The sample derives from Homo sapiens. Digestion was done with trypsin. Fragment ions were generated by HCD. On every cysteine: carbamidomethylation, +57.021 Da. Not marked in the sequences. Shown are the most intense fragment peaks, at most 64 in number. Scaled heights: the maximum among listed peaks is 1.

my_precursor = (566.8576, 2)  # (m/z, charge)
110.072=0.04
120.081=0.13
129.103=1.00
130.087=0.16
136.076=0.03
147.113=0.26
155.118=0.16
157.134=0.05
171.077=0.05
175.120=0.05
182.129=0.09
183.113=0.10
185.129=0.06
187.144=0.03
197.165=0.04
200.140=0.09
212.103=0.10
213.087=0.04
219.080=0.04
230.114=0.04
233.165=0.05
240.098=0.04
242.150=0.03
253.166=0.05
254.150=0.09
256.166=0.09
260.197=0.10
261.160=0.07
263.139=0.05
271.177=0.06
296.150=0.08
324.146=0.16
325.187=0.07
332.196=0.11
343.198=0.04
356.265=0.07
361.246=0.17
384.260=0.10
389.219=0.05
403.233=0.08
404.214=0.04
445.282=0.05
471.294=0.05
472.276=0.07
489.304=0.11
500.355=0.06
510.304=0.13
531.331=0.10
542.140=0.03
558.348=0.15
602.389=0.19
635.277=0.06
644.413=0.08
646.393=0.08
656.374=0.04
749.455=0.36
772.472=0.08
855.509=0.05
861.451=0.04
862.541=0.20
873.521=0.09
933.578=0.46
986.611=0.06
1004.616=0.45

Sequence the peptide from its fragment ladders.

Precursor m/z 566.8576, charge 2+, neutral mass 1131.701 Da.

From the C-terminus, the y series, with water plus one proton (19.018) as its origin:
y1 147.113: +128.095 = K
y2 260.197: +113.084 = L/I
y3 361.246: +101.049 = T
y4 489.304: +128.058 = Q
y5 602.389: +113.085 = L/I
y6 749.455: +147.066 = F
y7 862.541: +113.086 = L/I
y8 933.578: +71.037 = A
y9 1004.616: +71.038 = A
Subtracting the last y ion from MH+: 128.09 = K

b series, read from the N-terminus, beginning at a proton (1.007):
b2 200.140: +199.133 = perhaps A + K (order unknown)
b3 271.177: +71.037 = A
b4 384.260: +113.083 = L/I
b5 531.331: +147.071 = F
b6 644.413: +113.082 = L/I
b7 772.472: +128.059 = Q
b8 873.521: +101.049 = T
b9 986.611: +113.090 = L/I
From the last b ion to the whole peptide (MH+ - H2O): 128.09 = K

The match is the peptide KAALFLQTLK. Its calculated mass is 1131.702 Da. Telling L from I takes more than these masses.

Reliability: firm, 99%
Annotation: y1 = 147.11 | y2 = 260.20 | y3 = 361.25 | y4 = 489.30 | y5 = 602.39 | y6 = 749.46 | y7 = 862.54 | y8 = 933.58 | y9 = 1004.62 | b2 = 200.14 | b3 = 271.18 | b4 = 384.26 | b5 = 531.33 | b6 = 644.41 | b7 = 772.47 | b8 = 873.52 | b9 = 986.61 | y1-18 = 129.10 | y1-17 = 130.09 | y4-18 = 471.29 | y4-17 = 472.28 | b2-18 = 182.13 | b2-17 = 183.11 | b3-18 = 253.17 | b3-17 = 254.15 | b8-18 = 855.51 | a4 = 356.27 | parent-17^2+ = 558.35 | internal AL-28 = 157.13 | internal AL = 185.13 | internal QT-18 = 212.10 | internal QT = 230.11 | internal LF-28 = 233.17 | internal LQ = 242.15 | internal AAL = 256.17 | internal LF = 261.16 | internal LQT-18 = 325.19 | internal ALF = 332.20 | internal LQT = 343.20 | internal FLQ = 389.22 | internal AALF = 403.23 | internal ALFL = 445.28 | imm F = 120.08